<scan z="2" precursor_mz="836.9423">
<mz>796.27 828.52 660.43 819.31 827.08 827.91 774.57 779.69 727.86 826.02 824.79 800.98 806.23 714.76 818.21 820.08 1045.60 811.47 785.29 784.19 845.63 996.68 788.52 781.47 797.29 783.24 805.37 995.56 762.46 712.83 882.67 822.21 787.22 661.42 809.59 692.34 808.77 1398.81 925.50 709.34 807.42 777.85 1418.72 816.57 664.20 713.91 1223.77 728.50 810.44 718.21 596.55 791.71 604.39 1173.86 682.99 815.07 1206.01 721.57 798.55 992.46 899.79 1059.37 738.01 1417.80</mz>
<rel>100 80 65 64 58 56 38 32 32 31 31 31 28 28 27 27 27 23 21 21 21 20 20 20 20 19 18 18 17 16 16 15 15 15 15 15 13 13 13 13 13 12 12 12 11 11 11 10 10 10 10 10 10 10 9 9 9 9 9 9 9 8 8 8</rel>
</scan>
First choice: QKELESIANPIM[+15.9949]QR
Posterior probability: 0.90
Other contenders: -
Mods: oxidation on M12
Calculated monoisotopic mass: 1671.8614 Da
Precursor mass error: +5.2 ppm
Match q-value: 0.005
Species: Serendipita vermifera
Fragment ions:
660.43 y5
774.57 y6
1045.60 y9
811.47 b7-NH3
845.63 y7
995.56 b9-H2O
661.42 y5 13C
1398.81 y12-H2O
1223.77 b11

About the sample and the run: The biological material was derived from Serendipita vermifera MAFF 305830. The sample: method: 2D LC-MS/MS, LTQ Orbitrap. Proteolysis: trypsin. The fragment scans are low resolution (about ±0.5 m/z).